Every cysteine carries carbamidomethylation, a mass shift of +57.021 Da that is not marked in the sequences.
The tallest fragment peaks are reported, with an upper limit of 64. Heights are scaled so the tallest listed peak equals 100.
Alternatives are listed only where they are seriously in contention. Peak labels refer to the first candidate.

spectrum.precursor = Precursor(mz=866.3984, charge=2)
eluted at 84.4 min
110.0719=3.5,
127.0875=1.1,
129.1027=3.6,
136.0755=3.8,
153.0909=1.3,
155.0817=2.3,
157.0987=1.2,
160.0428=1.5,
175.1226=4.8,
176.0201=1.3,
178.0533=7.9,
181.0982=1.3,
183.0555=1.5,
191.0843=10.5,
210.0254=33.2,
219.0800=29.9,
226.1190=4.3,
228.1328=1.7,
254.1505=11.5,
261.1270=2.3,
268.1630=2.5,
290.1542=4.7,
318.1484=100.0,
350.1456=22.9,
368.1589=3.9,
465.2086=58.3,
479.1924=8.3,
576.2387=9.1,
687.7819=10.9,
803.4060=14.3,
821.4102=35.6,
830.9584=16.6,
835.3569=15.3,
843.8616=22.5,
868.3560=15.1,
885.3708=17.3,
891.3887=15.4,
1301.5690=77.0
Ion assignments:
  368.1589 y3 +DHP
  465.2086 y4 +P
  885.3708 y7 +QYE
  1301.5690 y11
  219.0800 b2 +M[+15.9949]A
  318.1484 b3 +V
  350.1456 y3-H2O
  576.2387 y5-H2O
  868.3560 y7-NH3
  155.0817 b2-CH4SO
  254.1505 b3-CH4SO
  191.0843 a2
  290.1542 a3
  479.1924 int. EPDH
  110.0719 imm(H)
  136.0755 imm(Y)
Peptide: M[+15.9949]AVLSDTLQYEPDHP
Certainty: very likely, 90%
Modifications: oxidation on M1
Precursor mass error: +0.1 ppm
Matched intensity: 65%
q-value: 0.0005
Protein: Uncharacterized protein (CHLRE_01g045100v5, A8HMY3)
Residues: 175-189
Organism: Chlamydomonas reinhardtii
Residues whose order the peaks leave open: M1-A2, S5-L8, Q9-E11, D13-P15

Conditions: Sample organism: Chlamydomonas reinhardtii. Recorded for this sample: material: isolated lipid droplets; treatment: nitrogen starvation; genotype: wild type. The proteins were cleaved with trypsin. The peptides were measured on Q Exactive HF.